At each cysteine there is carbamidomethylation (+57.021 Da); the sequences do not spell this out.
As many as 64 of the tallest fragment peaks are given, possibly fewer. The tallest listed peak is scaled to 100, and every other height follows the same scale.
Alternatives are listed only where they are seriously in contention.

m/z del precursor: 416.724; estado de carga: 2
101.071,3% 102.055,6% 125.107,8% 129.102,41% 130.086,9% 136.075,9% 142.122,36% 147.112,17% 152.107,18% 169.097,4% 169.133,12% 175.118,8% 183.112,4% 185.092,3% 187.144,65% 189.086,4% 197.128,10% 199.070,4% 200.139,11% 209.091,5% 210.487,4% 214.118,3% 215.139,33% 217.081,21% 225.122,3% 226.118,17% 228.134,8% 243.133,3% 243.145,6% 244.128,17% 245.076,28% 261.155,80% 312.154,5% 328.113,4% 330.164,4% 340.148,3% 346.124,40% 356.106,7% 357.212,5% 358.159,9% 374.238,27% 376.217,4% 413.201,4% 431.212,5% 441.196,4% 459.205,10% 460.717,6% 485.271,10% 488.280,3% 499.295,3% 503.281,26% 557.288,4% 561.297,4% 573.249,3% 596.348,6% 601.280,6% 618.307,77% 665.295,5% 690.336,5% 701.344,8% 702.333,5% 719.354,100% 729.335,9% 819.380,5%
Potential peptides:
* LTDEINK	very high
Modifications: none
Chemical formula: C35H61N9O14
Calculated mass: 831.4338 Da
Share of listed intensity explained: 78%
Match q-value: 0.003
Neutral mass: 831.433 Da
Order taken from the database: none
Identified fragments:
719.35 → y6
261.16 → y2
618.31 → y5
187.14 → a2
129.10 → y1-H2O
346.12 → internal TDE
215.14 → b2
245.08 → internal DE
374.24 → y3
503.28 → y4
217.08 → internal TD
147.11 → y1
244.13 → y2-NH3
200.14 → internal IN-CO
197.13 → b2-H2O
459.21 → b4
485.27 → y4-H2O
358.16 → internal DEI
130.09 → y1-NH3
228.13 → internal IN
701.34 → y6-H2O
243.15 → y2-H2O
601.28 → y5-NH3
102.06 → E immonium
312.15 → b3-H2O
702.33 → y6-NH3
431.21 → a4
357.21 → y3-NH3
441.20 → b4-H2O
199.07 → internal TD-H2O
330.16 → b3
328.11 → internal TDE-H2O
189.09 → internal TD-CO
225.12 → internal EI-H2O
340.15 → internal DEI-H2O
243.13 → internal EI

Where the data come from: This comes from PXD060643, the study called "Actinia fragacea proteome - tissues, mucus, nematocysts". This sample is of Actinia fragacea origin. Conditions of this sample: extract: SDT buffer protein extract, trypsin digest. Proteolytic enzyme: trypsin. MS instrument: Q Exactive HF.